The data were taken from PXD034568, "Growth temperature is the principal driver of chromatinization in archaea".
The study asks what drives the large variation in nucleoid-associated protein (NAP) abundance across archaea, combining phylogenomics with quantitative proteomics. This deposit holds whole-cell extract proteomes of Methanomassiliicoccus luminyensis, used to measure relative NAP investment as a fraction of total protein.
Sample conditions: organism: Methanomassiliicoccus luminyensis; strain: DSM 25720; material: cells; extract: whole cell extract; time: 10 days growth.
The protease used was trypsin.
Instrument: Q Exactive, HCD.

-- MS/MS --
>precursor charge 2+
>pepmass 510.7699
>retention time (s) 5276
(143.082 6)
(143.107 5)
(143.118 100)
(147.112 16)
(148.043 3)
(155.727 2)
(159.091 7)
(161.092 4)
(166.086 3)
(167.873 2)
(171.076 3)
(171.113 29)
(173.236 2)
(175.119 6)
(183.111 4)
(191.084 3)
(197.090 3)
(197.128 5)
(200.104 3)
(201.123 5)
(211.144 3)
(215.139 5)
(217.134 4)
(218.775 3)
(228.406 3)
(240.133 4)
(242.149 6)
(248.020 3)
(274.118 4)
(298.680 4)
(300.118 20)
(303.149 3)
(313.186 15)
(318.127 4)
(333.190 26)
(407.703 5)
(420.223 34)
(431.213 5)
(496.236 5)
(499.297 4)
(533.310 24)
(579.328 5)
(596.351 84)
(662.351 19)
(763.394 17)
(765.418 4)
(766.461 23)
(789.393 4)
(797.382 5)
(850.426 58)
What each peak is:
147.112  y1
333.190  y2
420.223  y3
533.310  y4
662.351  y5
763.394  y6
850.426  y7
171.113  b2
240.133  b3-H2O
143.118  a2
183.111  int LS-H2O
201.123  int LS
274.118  int SW
300.118  int STE-H2O
318.127  int STE
431.213  int LSTE
159.091  Imm-W
Sequence: GLSTEISWK (99%)
PTMs: none; Calculated mass: 1019.5288 Da; Intensity explained: 61%; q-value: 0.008; Neutral mass: 1019.525 Da; Residues whose order the peaks leave open: G1-L2